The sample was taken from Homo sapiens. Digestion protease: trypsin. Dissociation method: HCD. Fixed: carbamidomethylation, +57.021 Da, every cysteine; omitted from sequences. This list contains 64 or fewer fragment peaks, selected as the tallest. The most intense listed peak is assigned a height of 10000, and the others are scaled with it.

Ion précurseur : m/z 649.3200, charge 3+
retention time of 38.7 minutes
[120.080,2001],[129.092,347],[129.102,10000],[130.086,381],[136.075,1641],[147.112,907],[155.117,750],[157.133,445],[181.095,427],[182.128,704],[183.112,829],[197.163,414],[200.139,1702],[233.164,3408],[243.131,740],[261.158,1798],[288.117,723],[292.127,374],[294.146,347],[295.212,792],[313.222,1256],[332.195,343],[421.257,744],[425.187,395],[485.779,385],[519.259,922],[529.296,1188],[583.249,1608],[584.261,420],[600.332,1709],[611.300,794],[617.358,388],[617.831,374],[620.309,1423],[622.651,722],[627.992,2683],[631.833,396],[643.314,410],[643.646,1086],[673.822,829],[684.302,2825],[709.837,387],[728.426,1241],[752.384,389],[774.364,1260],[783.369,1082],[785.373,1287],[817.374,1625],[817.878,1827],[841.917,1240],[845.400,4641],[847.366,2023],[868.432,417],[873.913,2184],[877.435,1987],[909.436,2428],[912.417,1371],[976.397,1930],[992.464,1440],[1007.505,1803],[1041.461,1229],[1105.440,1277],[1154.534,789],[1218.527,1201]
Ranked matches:
1) KAISEAKLEEYTGTMM[Oxidation]K (80%)
2) KAISEAKLEEYTGTM[Oxidation]MK (10%)
Positional isomers that this scan does not fully resolve.
Taxon: Homo sapiens
Observed mass: 1944.938 Da
Peak assignments (top candidate):
[120.080,2001] [unknown],[129.092,347] [unknown],[129.102,10000] [y1-H2O],[130.086,381] [y1-NH3],[136.075,1641] [immonium Y],[147.112,907] [y1],[155.117,750] [unknown],[157.133,445] [unknown],[181.095,427] [unknown],[182.128,704] [b2-H2O],[183.112,829] [b2-NH3],[197.163,414] [unknown],[200.139,1702] [b2],[233.164,3408] [unknown],[243.131,740] [internal LE],[261.158,1798] [unknown],[288.117,723] [internal SEA],[292.127,374] [y5(2+)],[294.146,347] [y2],[295.212,792] [b3-H2O],[313.222,1256] [b3],[332.195,343] [unknown],[421.257,744] [b8(2+)],[425.187,395] [y3],[485.779,385] [b9(2+)],[519.259,922] [y5-CH4SO],[529.296,1188] [b5],[583.249,1608] [y5],[584.261,420] [unknown],[600.332,1709] [b6],[611.300,794] [unknown],[617.358,388] [unknown],[617.831,374] [unknown],[620.309,1423] [unknown],[622.651,722] [unknown],[627.992,2683] [parent-CH4SO(3+)],[631.833,396] [b11(2+)],[643.314,410] [parent-H2O(3+)],[643.646,1086] [parent-NH3(3+)],[673.822,829] [y11(2+)],[684.302,2825] [y6],[709.837,387] [unknown],[728.426,1241] [b7],[752.384,389] [b14-H2O(2+)],[774.364,1260] [unknown],[783.369,1082] [y7-CH4SO],[785.373,1287] [y14-CH4SO(2+)],[817.374,1625] [y14(2+)],[817.878,1827] [y14(2+) 13C],[841.917,1240] [y15-CH4SO(2+)],[845.400,4641] [unknown],[847.366,2023] [y7],[868.432,417] [unknown],[873.913,2184] [y15(2+)],[877.435,1987] [y16-CH4SO(2+)],[909.436,2428] [y16(2+)],[912.417,1371] [unknown],[976.397,1930] [y8],[992.464,1440] [unknown],[1007.505,1803] [unknown],[1041.461,1229] [unknown],[1105.440,1277] [y9],[1154.534,789] [y10-CH4SO],[1218.527,1201] [y10]